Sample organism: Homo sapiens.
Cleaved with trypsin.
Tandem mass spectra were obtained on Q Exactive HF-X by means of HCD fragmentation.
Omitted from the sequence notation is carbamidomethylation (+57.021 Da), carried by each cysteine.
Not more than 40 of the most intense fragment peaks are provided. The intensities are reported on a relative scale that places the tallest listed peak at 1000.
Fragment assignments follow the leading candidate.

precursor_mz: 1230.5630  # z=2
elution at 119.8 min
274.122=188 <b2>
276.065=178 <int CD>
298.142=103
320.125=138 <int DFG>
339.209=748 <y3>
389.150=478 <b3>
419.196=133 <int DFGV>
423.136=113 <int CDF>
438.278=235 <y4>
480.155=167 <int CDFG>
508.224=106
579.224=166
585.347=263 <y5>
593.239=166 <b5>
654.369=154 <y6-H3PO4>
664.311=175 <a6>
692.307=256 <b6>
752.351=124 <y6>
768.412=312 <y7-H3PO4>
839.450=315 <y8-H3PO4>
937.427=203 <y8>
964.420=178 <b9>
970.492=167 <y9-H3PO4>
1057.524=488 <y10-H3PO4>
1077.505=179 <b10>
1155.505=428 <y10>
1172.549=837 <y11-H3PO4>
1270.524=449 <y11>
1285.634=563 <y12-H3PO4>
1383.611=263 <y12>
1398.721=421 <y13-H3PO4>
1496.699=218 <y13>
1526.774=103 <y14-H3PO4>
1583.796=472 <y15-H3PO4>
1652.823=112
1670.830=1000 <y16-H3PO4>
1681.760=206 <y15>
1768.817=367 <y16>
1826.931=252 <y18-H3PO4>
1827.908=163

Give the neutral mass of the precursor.
Computed: 2459.111 Da. Method: (m/z − 1.00728) × 2.

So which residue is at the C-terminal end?
Residue: arginine (R).

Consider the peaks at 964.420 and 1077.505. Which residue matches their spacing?
A residue mass of 113.084, that of leucine or isoleucine (L/I), matches the observed gap of 113.085.

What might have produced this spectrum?
LCDFGVSGQLIDSMANS[Phospho]FVGTR[Label:13C(6)]
Confidence in the match: 0.99

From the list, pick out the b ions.
b2, b3, b5, b6, b9 and b10.

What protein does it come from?
Dual specificity mitogen-activated protein kinase kinase 1 (MAP2K1, Q02750), residues 206 to 227; it is shared, with other genes numbering 1.

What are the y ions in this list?
y3, y4, y5, y6, y8, y10, y11, y12, y13, y15 and y16.